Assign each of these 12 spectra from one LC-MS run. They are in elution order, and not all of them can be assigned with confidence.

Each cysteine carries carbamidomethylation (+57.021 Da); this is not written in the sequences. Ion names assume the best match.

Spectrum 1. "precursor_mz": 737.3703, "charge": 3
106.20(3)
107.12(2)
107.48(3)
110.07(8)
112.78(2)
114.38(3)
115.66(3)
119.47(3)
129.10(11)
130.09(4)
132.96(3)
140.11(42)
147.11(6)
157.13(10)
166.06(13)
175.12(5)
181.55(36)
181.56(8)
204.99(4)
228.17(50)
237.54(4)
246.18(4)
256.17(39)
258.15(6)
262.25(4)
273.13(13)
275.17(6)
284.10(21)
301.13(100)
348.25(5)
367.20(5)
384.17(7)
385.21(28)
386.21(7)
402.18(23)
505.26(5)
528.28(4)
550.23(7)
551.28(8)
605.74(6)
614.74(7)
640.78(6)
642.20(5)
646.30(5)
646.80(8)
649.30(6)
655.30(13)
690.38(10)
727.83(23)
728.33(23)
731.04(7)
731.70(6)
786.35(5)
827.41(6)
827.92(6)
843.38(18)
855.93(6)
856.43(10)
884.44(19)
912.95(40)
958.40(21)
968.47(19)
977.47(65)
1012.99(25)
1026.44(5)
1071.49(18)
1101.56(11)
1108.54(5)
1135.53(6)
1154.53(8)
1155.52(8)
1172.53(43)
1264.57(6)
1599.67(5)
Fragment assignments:
- y1, 147.11
- y2, 275.17
- y4, 505.26
- y6, 690.38
- y11, 1101.56
- y11^2+, 551.28
- y19^2+, 855.93
- y20^2+, 884.44
- y21^2+, 912.95
- y22^2+, 977.47
- y23^2+, 1012.99
- b2, 256.17
- b3, 385.21
- b13, 1108.54
- y1-18, 129.10
- y1-17, 130.09
- y2-17, 258.15
- y3-18, 386.21
- y22-18^2+, 968.47
- b3-18, 367.20
- a1, 157.13
- a2, 228.17
- precursor-18^3+, 731.04
- y19^2+ iso1, 856.43
Top candidate: K[Propionyl]AEGGGGGGRPGAPAAGDGKTEQK at M+1
Posterior probability: 40%
Lower-ranked matches: nothing close

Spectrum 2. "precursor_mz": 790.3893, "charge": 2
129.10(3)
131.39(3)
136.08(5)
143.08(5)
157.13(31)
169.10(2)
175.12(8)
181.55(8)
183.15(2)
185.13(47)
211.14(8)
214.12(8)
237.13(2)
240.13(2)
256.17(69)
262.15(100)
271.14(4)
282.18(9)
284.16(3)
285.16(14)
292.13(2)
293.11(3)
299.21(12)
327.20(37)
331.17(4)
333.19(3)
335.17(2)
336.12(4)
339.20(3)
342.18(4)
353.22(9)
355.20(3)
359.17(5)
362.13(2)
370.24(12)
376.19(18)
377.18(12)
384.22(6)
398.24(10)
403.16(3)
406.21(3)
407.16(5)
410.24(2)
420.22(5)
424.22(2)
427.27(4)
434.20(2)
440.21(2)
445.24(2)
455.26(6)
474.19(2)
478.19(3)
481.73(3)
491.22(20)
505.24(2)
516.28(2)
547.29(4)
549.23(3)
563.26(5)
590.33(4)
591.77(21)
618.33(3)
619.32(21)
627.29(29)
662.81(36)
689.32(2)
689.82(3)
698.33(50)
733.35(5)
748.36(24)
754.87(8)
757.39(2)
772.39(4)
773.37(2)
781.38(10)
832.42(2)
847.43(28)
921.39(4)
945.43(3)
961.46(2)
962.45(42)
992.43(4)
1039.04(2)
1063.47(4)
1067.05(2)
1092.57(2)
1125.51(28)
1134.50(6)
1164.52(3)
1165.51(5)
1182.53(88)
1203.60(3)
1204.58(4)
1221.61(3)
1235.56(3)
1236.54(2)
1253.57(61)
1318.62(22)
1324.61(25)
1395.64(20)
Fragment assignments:
- y1, 175.12
- y2, 262.15
- y3, 377.18
- y4, 491.22
- y5, 619.32
- y6, 748.36
- y7, 847.43
- y7^2+, 424.22
- y8, 962.45
- y8^2+, 481.73
- y9, 1125.51
- y9^2+, 563.26
- y10, 1182.53
- y10^2+, 591.77
- y11, 1253.57
- y11^2+, 627.29
- y12, 1324.61
- y12^2+, 662.81
- y13, 1395.64
- y13^2+, 698.33
- y14^2+, 754.87
- b2, 185.13
- b3, 256.17
- b4, 327.20
- b5, 398.24
- b6, 455.26
- b7, 618.33
- b8, 733.35
- b9, 832.42
- b10, 961.46
- b12, 1203.60
- b13, 1318.62
- y3-18, 359.17
- y4-17, 474.19
- y8-17, 945.43
- y10-18, 1164.52
- y10-17, 1165.51
- y11-18, 1235.56
- y11-17, 1236.54
- y13-18^2+, 689.32
- y13-17^2+, 689.82
- a2, 157.13
- a4, 299.21
- a5, 370.24
- a6, 427.27
- a7, 590.33
- precursor-18^2+, 781.38
- int. AA, 143.08
- int. AAA, 214.12
- int. AAAG, 271.14
- int. AGY, 292.13
- int. GYD, 336.12
- int. AGYD, 407.16
- immonium Y, 136.08
Top candidate: ALAAAGYDVEKNN[Deamidated]SR
Posterior probability: 80%
Lower-ranked matches: ALAAAGYDVEKN[Deamidated]NSR, probability 20%

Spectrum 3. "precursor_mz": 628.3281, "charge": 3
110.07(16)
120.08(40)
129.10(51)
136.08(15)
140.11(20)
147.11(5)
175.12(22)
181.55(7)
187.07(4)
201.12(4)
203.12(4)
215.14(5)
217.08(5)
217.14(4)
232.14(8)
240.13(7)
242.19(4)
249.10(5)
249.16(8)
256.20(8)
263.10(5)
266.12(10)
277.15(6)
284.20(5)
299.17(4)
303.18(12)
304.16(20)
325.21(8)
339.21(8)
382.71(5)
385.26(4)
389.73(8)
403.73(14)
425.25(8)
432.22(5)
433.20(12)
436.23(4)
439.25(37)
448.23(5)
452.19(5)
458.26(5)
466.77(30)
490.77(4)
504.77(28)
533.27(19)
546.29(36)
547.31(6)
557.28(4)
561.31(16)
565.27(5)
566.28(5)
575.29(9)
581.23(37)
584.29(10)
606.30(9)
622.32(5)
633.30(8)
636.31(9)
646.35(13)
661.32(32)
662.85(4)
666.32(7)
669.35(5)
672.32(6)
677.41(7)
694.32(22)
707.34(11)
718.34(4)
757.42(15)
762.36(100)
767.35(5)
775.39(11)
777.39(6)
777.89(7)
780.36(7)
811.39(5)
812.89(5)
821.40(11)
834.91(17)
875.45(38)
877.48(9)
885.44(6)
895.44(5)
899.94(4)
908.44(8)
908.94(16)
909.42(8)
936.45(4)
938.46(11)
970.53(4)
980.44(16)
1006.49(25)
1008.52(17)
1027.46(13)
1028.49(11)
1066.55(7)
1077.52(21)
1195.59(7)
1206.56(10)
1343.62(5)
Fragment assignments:
- y1, 175.12
- y2, 304.16
- y3, 433.20
- y4, 546.29
- y5, 661.32
- y6, 762.36
- y7, 875.45
- y8, 1006.49
- y9, 1077.52
- y10, 1206.56
- y11, 1343.62
- y11^2+, 672.32
- y13^2+, 821.40
- y14^2+, 885.44
- b2, 242.19
- b5, 677.41
- b5^2+, 339.21
- b6^2+, 403.73
- b7, 877.48
- b7^2+, 439.25
- b8, 1008.52
- b8^2+, 504.77
- b9^2+, 561.31
- b11^2+, 669.35
- y13-17^2+, 812.89
- precursor-18^3+, 622.32
- int. IT, 215.14
- int. TD, 217.08
- int. NK[Propionyl], 299.17
- int. NK[Propionyl]H, 436.23
- int. NK[Propionyl]HE, 565.27
- immonium H, 110.07
Top candidate: LKNK[Propionyl]HEAMITDLEER
Posterior probability: 85%
Lower-ranked matches: nothing close
Mods: propionylation on K4
Explained intensity: 44%
Bond coverage: 13 of 14

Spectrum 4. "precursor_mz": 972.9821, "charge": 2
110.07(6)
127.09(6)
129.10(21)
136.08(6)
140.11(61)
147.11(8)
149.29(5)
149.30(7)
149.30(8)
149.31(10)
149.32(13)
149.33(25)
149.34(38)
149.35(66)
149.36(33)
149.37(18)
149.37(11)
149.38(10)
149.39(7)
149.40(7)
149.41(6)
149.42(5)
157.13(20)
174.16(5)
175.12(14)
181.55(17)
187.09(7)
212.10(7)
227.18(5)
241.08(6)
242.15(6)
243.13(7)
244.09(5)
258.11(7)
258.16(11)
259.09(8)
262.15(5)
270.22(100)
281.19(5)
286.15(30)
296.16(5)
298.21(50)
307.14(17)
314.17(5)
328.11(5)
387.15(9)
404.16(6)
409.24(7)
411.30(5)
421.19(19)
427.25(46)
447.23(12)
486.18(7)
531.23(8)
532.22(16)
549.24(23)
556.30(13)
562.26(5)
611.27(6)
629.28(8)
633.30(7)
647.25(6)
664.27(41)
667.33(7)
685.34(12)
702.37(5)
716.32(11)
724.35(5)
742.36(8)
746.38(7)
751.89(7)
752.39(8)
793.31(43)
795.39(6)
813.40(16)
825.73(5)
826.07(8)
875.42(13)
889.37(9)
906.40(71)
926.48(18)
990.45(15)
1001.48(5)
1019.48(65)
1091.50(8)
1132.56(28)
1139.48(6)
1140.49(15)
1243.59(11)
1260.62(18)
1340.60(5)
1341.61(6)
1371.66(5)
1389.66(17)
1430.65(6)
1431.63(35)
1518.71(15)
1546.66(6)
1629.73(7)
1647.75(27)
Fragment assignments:
- y1, 147.11
- y2, 307.14
- y3, 421.19
- y4, 549.24
- y5, 664.27
- y6, 793.31
- y7, 906.40
- y8, 1019.48
- y9, 1132.56
- y10, 1260.62
- y11, 1389.66
- y12, 1518.71
- y13, 1647.75
- b2, 298.21
- b3, 427.25
- b4, 556.30
- b5, 685.34
- b6, 813.40
- b7, 926.48
- y1-18, 129.10
- y3-17, 404.16
- y4-18, 531.23
- y4-17, 532.22
- y5-17, 647.25
- y7-17, 889.37
- y8-18, 1001.48
- y10-17, 1243.59
- y11-18, 1371.66
- y13-18, 1629.73
- b2-17, 281.19
- b3-18, 409.24
- b5-18, 667.33
- b6-18, 795.39
- a1, 157.13
- a2, 270.22
- int. II, 227.18
- int. EE-18, 241.08
- int. QI, 242.15
- int. LE, 243.13
- int. DQ, 244.09
- int. EQ, 258.11
- int. EE, 259.09
- int. EEQ, 387.15
Top candidate: K[Propionyl]LEEEQIILEDQNCK
Posterior probability: 90%
Lower-ranked matches: nothing close
Mods: propionylation on K1
Explained intensity: 55%
Bond coverage: 13 of 14

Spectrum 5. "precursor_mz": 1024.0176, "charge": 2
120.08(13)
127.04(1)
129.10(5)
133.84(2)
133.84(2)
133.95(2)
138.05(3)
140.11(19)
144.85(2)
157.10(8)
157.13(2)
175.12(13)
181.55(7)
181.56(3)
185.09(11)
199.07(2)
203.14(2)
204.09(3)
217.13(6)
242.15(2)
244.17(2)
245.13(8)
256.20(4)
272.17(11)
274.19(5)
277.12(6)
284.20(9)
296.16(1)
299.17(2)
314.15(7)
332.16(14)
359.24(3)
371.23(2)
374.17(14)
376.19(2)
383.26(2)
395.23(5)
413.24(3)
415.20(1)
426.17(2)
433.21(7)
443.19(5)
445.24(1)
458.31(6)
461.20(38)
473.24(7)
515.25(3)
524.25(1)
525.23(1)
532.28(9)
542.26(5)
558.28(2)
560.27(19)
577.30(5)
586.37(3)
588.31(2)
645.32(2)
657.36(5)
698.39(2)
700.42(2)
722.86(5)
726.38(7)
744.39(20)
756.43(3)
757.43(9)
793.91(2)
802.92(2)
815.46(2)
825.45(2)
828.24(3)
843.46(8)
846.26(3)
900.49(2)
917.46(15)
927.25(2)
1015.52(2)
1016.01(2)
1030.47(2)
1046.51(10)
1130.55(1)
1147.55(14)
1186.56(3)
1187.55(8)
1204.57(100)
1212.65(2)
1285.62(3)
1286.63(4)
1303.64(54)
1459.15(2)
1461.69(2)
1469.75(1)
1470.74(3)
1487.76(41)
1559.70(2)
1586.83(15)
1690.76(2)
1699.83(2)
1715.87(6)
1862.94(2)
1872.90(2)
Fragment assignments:
- y1, 175.12
- y2, 274.19
- y3, 458.31
- y4, 586.37
- y6, 757.43
- y7, 917.46
- y8, 1046.51
- y9, 1147.55
- y10, 1204.57
- y11, 1303.64
- y12, 1487.76
- y13, 1586.83
- y14, 1715.87
- y15, 1862.94
- b2, 185.09
- b3, 332.16
- b4, 461.20
- b5, 560.27
- b6, 744.39
- b7, 843.46
- b8, 900.49
- y10-18, 1186.56
- y10-17, 1187.55
- y11-18, 1285.62
- y12-18, 1469.75
- y12-17, 1470.74
- b3-18, 314.15
- b4-18, 443.19
- b5-18, 542.26
- b6-18, 726.38
- b7-18, 825.45
- a2, 157.10
- a4, 433.21
- a5, 532.28
- a7, 815.46
- int. PF-28, 217.13
- int. PF, 245.13
- int. VK[Propionyl]-28, 256.20
- int. FE, 277.12
- int. VK[Propionyl], 284.20
- int. PFE, 374.17
- int. FEV, 376.19
- int. VK[Propionyl]V, 383.26
- int. EVK[Propionyl]-18, 395.23
- int. EVK[Propionyl], 413.24
- int. PFEV, 473.24
- int. PFEVK[Propionyl], 657.36
- immonium F, 120.08
- y11-18 iso1, 1286.63
Top candidate: SPFEVK[Propionyl]VGTECGNQK[Propionyl]VR
Posterior probability: 90%
Lower-ranked matches: nothing close
Mods: propionylation on K6 and propionylation on K15
Explained intensity: 80%
Bond coverage: 14 of 16

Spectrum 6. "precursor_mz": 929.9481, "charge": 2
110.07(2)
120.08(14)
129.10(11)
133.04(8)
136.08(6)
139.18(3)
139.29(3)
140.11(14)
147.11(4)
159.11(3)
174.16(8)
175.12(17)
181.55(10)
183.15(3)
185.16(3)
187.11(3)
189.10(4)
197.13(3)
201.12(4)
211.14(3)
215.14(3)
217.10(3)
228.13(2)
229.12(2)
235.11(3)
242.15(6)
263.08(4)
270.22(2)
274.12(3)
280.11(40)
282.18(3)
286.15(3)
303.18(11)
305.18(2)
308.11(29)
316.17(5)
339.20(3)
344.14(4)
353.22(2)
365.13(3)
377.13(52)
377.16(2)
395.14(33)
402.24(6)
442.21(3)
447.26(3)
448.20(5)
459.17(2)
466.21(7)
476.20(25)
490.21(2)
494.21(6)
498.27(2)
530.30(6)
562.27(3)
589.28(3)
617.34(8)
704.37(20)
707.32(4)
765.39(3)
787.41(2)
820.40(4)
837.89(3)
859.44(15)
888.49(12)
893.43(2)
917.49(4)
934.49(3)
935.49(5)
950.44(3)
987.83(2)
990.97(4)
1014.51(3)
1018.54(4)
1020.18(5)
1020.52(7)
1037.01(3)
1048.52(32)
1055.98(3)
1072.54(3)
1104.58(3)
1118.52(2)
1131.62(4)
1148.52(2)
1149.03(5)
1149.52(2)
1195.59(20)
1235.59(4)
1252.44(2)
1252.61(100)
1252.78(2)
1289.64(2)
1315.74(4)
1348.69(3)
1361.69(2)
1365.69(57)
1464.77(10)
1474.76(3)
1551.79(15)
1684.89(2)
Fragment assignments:
- y1, 175.12
- y2, 303.18
- y3, 402.24
- y4, 530.30
- y5, 617.34
- y6, 704.37
- y7, 888.49
- y8, 1048.52
- y9, 1195.59
- y10, 1252.61
- y11, 1365.69
- y12, 1464.77
- y13, 1551.79
- b2, 308.11
- b3, 395.14
- b4, 494.21
- y2-17, 286.15
- y10-17, 1235.59
- b3-18, 377.13
- b4-18, 476.20
- b5-18, 589.28
- a1, 133.04
- a2, 280.11
- a4, 466.21
- int. SV-28, 159.11
- int. SV, 187.11
- int. FS-18, 217.10
- int. QV, 228.13
- int. FS, 235.11
- int. GFC, 365.13
- int. FSVL, 447.26
- immonium F, 120.08
Top candidate: CFSVLGFCK[Propionyl]SSQVQR
Posterior probability: 90%
Lower-ranked matches: nothing close
Mods: propionylation on K9
Explained intensity: 68%
Bond coverage: 13 of 14

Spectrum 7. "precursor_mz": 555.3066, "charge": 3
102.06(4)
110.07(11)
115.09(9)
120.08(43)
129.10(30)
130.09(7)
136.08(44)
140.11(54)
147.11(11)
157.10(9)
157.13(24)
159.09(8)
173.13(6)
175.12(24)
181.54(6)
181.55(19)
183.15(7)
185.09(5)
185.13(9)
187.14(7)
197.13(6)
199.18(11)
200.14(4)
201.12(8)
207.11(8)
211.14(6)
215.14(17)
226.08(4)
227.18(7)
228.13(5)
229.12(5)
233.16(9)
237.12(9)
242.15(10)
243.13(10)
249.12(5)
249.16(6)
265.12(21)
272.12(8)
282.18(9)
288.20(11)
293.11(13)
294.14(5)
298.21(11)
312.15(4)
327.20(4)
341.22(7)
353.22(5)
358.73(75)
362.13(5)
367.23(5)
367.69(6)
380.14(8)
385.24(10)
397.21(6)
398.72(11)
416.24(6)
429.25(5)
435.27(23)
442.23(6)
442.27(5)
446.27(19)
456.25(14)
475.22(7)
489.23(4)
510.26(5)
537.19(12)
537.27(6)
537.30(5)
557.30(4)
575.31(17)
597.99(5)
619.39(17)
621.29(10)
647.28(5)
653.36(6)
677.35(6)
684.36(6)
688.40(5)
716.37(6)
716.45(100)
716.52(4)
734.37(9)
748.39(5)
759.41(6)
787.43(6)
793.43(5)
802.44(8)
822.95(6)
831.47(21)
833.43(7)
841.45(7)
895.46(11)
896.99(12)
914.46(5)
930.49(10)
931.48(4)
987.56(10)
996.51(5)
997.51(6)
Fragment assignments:
- y1, 175.12
- y2, 288.20
- y3, 435.27
- y4, 619.39
- y5, 716.45
- y5^2+, 358.73
- y6, 831.47
- y6^2+, 416.24
- y8, 987.56
- b2, 293.11
- b3, 380.14
- b5, 677.35
- b6, 734.37
- b6^2+, 367.69
- b7, 833.43
- b3-18, 362.13
- b4-18, 475.22
- a2, 265.12
- int. GV-28, 129.10
- int. GV, 157.10
- int. SL-28, 173.13
- int. SL, 201.12
- int. K[Propionyl]G, 242.15
- int. GVD, 272.12
- int. PK[Propionyl], 282.18
- int. LK[Propionyl], 298.21
- int. VDP, 312.15
- int. K[Propionyl]GV, 341.22
- int. SLK[Propionyl]-18, 367.23
- int. SLK[Propionyl], 385.24
- int. DPK[Propionyl], 397.21
- int. PK[Propionyl]F, 429.25
- int. SLK[Propionyl]G, 442.27
- int. K[Propionyl]GVD, 456.25
- immonium E, 102.06
- immonium F, 120.08
- immonium Y, 136.08
Top candidate: YESLK[Propionyl]GVDPK[Propionyl]FLR
Posterior probability: 90%
Lower-ranked matches: nothing close
Mods: propionylation on K5 and propionylation on K10
Explained intensity: 53%
Bond coverage: 10 of 12

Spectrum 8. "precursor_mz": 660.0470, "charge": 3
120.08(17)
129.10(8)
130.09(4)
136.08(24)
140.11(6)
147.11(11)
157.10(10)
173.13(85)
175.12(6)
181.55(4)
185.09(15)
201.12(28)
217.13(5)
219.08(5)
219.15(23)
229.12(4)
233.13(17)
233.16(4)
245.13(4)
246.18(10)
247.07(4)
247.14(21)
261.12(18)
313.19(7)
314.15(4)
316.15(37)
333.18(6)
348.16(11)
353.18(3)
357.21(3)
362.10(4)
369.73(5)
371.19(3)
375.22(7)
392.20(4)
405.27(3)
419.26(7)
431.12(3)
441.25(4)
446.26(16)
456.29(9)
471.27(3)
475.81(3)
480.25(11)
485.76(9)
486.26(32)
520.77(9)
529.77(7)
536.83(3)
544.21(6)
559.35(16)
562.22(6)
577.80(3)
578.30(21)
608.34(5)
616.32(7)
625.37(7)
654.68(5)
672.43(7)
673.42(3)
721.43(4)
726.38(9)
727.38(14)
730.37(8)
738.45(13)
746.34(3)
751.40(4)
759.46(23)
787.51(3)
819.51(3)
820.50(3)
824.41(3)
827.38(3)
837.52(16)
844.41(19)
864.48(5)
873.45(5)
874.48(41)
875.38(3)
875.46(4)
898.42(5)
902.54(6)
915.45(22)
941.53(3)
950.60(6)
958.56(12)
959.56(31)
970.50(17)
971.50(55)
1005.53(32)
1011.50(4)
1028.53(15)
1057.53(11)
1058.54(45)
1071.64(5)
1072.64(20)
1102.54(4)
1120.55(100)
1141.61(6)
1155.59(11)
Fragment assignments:
- y1, 175.12
- y4, 456.29
- y5, 616.32
- y6, 730.37
- y7, 844.41
- y8, 915.45
- y9, 1028.53
- y10, 1141.61
- b4, 441.25
- b5, 625.37
- b5^2+, 313.19
- b6, 738.45
- b6^2+, 369.73
- b7, 837.52
- b7^2+, 419.26
- b8, 950.60
- b8^2+, 475.81
- y7-17, 827.38
- y8-17, 898.42
- y9-17, 1011.50
- b3-17, 353.18
- b5-17, 608.34
- b6-17, 721.43
- b7-18, 819.51
- b7-17, 820.50
Top candidate: QGK[Propionyl]AK[Propionyl]LVILANNCPALR
Posterior probability: 80%
Lower-ranked matches: nothing close

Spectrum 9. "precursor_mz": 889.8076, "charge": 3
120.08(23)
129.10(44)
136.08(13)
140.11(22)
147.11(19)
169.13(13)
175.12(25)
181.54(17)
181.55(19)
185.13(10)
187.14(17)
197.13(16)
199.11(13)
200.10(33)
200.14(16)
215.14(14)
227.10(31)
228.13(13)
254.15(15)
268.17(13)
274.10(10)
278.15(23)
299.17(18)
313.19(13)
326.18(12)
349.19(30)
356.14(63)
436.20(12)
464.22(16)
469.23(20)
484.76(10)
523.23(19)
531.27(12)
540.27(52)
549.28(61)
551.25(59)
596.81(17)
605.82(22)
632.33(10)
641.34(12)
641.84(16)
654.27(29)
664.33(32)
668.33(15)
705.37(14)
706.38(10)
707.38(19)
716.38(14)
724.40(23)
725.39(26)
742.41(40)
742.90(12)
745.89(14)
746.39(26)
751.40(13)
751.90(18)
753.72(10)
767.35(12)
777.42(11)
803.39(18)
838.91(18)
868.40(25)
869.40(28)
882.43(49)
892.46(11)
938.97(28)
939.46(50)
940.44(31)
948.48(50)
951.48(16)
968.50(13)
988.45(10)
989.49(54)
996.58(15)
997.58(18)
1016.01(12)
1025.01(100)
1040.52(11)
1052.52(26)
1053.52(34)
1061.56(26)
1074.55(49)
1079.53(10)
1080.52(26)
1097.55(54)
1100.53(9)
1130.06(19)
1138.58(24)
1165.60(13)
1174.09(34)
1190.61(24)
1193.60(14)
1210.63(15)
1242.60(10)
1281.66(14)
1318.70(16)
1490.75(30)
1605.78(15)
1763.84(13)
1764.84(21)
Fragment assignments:
- y1, 175.12
- y3, 436.20
- y4, 523.23
- y5, 654.27
- y6, 767.35
- y7, 868.40
- y9, 1052.52
- y10, 1165.60
- b3^2+, 185.13
- b9, 996.58
- b14^2+, 751.40
- b13-17^2+, 707.38
- immonium F, 120.08
- b14^2+ iso1, 751.90
- y7 iso1, 869.40
- b9 iso1, 997.58
- y9 iso1, 1053.52
Top candidate: K[Propionyl]LAKTQGNVFATDAILATLMSCTR at M+1
Posterior probability: 30%
Lower-ranked matches: KLAK[Propionyl]TQGNVFATDAILATLMSCTR at M+1, probability 5%

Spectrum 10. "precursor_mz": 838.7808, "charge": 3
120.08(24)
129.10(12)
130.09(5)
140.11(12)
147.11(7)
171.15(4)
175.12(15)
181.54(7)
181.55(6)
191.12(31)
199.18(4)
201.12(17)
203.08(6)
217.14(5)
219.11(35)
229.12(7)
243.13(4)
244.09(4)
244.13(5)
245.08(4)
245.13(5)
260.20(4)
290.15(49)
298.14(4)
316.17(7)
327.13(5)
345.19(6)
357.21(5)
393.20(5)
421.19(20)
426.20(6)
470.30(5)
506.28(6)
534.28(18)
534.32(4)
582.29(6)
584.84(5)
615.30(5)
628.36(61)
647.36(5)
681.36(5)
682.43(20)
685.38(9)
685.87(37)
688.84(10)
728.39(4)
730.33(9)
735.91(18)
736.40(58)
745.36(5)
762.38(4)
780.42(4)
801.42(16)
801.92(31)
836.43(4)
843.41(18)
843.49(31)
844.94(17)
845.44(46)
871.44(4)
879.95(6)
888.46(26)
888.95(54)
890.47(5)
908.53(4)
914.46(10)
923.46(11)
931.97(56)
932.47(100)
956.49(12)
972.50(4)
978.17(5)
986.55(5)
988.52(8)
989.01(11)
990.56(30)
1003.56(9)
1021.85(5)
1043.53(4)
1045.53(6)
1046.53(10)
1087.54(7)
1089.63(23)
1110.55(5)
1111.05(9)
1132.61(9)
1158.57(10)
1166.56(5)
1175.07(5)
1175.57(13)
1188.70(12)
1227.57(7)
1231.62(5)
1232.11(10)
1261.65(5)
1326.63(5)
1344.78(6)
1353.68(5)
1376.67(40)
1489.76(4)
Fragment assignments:
- y1, 147.11
- y2, 260.20
- y7, 843.49
- y8, 990.56
- y9, 1089.63
- y10, 1188.70
- y12, 1344.78
- b12, 1227.57
- b13, 1326.63
- y1-18, 129.10
- y1-17, 130.09
- immonium F, 120.08
Top candidate: GMSLNLEPDNVGVVVFGNDK[Propionyl]LIK
Posterior probability: 35%
Lower-ranked matches: nothing close

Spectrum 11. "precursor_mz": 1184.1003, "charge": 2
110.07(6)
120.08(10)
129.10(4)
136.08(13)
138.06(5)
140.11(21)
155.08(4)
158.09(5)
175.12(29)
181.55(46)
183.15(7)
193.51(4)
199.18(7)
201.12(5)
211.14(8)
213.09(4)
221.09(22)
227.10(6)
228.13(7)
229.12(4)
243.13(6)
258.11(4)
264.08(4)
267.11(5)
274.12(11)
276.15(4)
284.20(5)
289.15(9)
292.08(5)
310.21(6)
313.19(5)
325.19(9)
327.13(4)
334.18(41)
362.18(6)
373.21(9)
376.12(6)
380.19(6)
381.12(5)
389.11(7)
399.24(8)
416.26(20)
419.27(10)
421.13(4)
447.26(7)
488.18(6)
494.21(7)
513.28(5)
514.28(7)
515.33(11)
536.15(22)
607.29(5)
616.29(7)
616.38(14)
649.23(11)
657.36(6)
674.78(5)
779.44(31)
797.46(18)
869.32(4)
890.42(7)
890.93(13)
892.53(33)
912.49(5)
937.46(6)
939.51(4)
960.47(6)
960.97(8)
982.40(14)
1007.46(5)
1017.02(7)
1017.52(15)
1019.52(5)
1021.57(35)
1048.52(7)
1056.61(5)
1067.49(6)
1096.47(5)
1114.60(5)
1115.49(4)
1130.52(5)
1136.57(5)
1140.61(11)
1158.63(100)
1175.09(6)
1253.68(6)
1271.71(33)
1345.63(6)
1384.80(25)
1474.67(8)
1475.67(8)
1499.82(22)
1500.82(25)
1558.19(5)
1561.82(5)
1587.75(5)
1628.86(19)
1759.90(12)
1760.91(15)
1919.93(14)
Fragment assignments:
- y1, 175.12
- y3, 416.26
- y4, 515.33
- y5, 616.38
- y6, 779.44
- y7, 892.53
- y8, 1021.57
- y9, 1158.63
- y10, 1271.71
- y11, 1384.80
- y12, 1499.82
- y13, 1628.86
- y14, 1759.90
- y15, 1919.93
- y15^2+, 960.47
- y16^2+, 1017.02
- b2, 221.09
- b3, 334.18
- b4, 447.26
- b5, 607.29
- b8, 982.40
- b11, 1345.63
- b12, 1474.67
- b13, 1587.75
- y1-17, 158.09
- y3-17, 399.24
- y9-18, 1140.61
- a4, 419.27
- precursor-17^2+, 1175.09
- int. TV, 201.12
- int. DL, 229.12
- int. EI, 243.13
- int. CM-28, 264.08
- int. HE, 267.11
- int. IC, 274.12
- int. GII, 284.20
- int. CM, 292.08
- int. IHE-18, 362.18
- int. MED, 376.12
- int. IHE, 380.19
- int. CMED, 536.15
- immonium H, 110.07
- immonium Y, 136.08
- y15^2+ iso1, 960.97
- y16^2+ iso1, 1017.52
- b12 iso1, 1475.67
- y12 iso1, 1500.82
- y14 iso1, 1760.91
Top candidate: YGIICMEDLIHEIYTVGK[Propionyl]R at M+1
Posterior probability: 90%
Lower-ranked matches: nothing close
Mods: propionylation on K18
Explained intensity: 66%
Bond coverage: 16 of 18

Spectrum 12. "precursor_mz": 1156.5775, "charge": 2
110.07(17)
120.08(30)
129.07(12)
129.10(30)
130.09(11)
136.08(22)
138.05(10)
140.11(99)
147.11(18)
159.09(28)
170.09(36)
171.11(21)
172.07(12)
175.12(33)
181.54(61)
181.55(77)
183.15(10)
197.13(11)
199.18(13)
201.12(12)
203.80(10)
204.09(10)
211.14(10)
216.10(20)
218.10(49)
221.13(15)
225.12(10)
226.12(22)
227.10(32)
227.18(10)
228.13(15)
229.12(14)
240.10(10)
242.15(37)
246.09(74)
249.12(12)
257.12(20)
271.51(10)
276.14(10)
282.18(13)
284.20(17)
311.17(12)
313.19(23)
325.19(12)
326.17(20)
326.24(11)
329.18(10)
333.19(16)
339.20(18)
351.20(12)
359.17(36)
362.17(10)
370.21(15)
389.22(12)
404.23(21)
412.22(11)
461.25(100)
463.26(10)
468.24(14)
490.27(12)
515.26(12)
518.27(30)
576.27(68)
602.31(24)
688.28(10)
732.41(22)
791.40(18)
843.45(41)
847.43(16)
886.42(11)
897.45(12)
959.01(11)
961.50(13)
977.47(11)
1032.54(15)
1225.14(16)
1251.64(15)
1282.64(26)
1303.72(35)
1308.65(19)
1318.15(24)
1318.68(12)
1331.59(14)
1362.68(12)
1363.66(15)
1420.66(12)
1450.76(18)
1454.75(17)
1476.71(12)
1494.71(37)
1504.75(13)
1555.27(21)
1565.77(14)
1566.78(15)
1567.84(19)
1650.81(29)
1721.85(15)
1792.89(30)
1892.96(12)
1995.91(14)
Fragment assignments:
- y1, 147.11
- y2, 333.19
- y3, 404.23
- y4, 518.27
- y6, 732.41
- y7, 847.43
- y10, 1251.64
- y12, 1565.77
- b2, 249.12
- b4, 490.27
- b14^2+, 897.45
- y1-18, 129.10
- y1-17, 130.09
- y11-17, 1362.68
- a2, 221.13
- immonium F, 120.08
- immonium Y, 136.08
- immonium W, 159.09
- y12 iso1, 1566.78
Top candidate: TFGK[Propionyl]QQWQQLYDTLNAWK at M+1
Posterior probability: 40%
Lower-ranked matches: nothing close

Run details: The study's record names Escherichia coli and Homo sapiens. Recorded for this sample: strain: A549; material: cells; treatment: 4% formaldehyde fixation; dose: 1 mM labeling reagent; time: 30 min labeling; medium: Ham's F-12K with 10% FBS. Digestion enzyme: trypsin. Mass spectrometer: Orbitrap Eclipse. Fragmentation method: HCD.